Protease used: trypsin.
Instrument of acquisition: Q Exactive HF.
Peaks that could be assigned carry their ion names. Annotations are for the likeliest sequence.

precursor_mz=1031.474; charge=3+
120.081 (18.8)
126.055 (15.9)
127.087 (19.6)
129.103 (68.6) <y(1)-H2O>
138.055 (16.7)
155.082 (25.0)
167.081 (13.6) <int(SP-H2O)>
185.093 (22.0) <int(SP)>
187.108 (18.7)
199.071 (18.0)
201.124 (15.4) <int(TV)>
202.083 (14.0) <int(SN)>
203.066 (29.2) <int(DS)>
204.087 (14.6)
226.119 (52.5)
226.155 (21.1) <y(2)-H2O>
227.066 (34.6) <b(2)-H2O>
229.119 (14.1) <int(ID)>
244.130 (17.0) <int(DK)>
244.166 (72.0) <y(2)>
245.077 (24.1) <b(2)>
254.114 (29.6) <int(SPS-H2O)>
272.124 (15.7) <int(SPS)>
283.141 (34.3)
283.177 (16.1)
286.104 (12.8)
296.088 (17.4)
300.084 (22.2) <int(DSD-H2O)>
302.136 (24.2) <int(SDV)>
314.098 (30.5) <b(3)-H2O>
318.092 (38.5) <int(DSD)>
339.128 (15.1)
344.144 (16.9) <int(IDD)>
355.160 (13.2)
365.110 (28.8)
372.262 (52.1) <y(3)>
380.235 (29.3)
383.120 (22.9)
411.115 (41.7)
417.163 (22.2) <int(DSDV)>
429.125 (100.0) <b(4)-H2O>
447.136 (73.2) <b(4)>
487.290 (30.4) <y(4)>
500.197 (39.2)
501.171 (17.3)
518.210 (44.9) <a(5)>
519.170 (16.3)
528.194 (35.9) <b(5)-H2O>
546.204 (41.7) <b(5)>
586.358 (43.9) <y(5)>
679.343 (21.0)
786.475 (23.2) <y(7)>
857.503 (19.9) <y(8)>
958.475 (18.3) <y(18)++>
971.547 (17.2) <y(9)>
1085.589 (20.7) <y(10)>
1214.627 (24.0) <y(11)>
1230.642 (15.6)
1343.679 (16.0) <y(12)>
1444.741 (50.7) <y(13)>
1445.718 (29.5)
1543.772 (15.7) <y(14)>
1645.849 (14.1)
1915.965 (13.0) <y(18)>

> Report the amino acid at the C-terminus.
K (lysine).

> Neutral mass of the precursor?
Take the m/z, subtract 1.00728, multiply what remains by 3, and you get 3091.400 Da.

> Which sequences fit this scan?
EDSDVIDDSNSPSSTVTEENNASIVDKPK
Estimated probability: 0.99

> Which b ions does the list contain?
b2, b4 and b5.

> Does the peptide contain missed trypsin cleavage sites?
No.

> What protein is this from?
Uncharacterized protein (CNMCM8927_007681, A0AAN5YNG4, Aspergillus lentulus), residues 86 to 114 (not unique: other genes encoding it, 1).